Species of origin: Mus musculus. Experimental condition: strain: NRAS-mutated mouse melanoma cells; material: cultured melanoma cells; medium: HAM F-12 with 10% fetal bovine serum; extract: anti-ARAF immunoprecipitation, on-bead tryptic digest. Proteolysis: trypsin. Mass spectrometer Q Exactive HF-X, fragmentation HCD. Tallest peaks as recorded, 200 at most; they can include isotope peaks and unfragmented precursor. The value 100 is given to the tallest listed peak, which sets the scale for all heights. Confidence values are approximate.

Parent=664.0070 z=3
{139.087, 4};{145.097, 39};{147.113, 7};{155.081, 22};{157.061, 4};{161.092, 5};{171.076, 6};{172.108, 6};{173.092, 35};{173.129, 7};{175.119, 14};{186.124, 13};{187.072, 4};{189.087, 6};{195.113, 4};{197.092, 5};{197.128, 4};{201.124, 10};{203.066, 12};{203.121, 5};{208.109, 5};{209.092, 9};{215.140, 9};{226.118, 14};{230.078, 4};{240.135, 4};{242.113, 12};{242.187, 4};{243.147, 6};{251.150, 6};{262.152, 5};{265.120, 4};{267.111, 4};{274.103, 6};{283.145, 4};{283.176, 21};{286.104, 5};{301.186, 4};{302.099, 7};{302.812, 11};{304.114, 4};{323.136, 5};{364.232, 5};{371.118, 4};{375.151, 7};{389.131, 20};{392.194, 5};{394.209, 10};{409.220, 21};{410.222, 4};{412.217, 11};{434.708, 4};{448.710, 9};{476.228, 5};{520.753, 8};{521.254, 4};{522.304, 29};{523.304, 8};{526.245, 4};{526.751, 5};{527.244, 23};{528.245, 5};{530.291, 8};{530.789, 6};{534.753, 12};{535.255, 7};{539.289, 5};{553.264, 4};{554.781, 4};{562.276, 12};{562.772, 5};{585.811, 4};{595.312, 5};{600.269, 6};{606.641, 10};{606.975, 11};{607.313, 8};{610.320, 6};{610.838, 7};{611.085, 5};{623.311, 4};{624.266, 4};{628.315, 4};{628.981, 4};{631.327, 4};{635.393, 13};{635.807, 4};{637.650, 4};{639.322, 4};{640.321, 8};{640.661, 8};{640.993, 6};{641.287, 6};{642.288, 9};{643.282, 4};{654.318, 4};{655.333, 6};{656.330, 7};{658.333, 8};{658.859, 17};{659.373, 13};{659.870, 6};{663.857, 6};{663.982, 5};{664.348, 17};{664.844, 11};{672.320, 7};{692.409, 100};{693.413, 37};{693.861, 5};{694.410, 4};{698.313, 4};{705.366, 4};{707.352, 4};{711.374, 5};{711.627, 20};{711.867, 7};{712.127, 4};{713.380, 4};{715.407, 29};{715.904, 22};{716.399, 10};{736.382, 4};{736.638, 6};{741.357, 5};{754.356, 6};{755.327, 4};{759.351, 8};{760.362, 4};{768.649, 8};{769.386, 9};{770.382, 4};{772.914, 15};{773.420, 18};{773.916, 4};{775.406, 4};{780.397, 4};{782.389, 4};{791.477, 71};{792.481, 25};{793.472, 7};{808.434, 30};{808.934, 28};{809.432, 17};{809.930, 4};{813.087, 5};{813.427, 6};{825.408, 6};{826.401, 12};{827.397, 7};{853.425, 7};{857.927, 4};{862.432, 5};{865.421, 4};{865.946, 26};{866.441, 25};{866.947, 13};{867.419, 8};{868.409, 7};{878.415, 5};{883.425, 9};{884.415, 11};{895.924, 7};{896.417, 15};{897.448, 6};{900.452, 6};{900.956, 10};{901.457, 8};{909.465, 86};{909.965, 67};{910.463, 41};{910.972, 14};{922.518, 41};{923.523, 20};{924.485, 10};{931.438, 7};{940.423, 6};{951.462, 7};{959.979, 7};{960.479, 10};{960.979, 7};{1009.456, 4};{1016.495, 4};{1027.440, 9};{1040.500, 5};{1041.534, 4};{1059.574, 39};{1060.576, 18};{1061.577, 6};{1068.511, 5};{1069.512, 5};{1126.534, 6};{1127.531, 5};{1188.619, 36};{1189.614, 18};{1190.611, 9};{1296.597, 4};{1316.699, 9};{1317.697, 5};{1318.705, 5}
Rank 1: ATSDADLKEHMVGIIFSR 99%
Modifications: none
Share of listed intensity explained: 62%
Bonds covered: 17 of 17
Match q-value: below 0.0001
Species: Mus musculus
Measured neutral mass: 1988.999 Da
Peak assignments:
145.097	a2
155.081	b2-H2O
161.092	int(TS-CO)
171.076	int(TS-H2O)
173.092	b2
175.119	y1
187.072	int(DA)
189.087	int(TS)
203.066	int(SD)
242.113	b3-H2O
242.187	int(LK)
262.152	y2
267.111	int(EH)
274.103	int(SDA)
286.104	int(TSD-H2O)
302.099	int(DAD)
304.114	int(TSD)
375.151	b4
389.131	int(SDAD)
392.194	y3-NH3
409.220	y3
410.222	y3+i
522.304	y4
523.304	y4+i
526.245	int(KEHM)
530.291	y9²⁺
530.789	y9²⁺+i
534.753	b10²⁺
535.255	b10²⁺+i
585.811	y10-H2O²⁺
600.269	b11²⁺
606.641	y16³⁺
606.975	y16³⁺+i
607.313	y16³⁺+2i
635.393	y5
641.287	b12-NH3²⁺
658.333	parent-NH3³⁺
658.859	y11²⁺
692.409	y6
693.413	y6+i
715.407	y12²⁺
715.904	y12²⁺+i
772.914	y13²⁺
773.420	y13²⁺+i
773.916	y13²⁺+2i
782.389	b15-H2O²⁺
791.477	y7
792.481	y7+i
808.434	y14²⁺
808.934	y14²⁺+i
809.432	y14²⁺+2i
809.930	y14²⁺+3i
865.946	y15²⁺
866.441	y15²⁺+i
866.947	y15²⁺+2i
900.452	y16-H2O²⁺
900.956	y16-NH3²⁺
901.457	y16-NH3²⁺+i
909.465	y16²⁺
909.965	y16²⁺+i
910.463	y16²⁺+2i
910.972	y16²⁺+3i
922.518	y8
923.523	y8+i
931.438	b9
959.979	y17²⁺
960.479	y17²⁺+i
960.979	y17²⁺+2i
1059.574	y9
1060.576	y9+i
1061.577	y9+2i
1188.619	y10
1189.614	y10+i
1190.611	y10+2i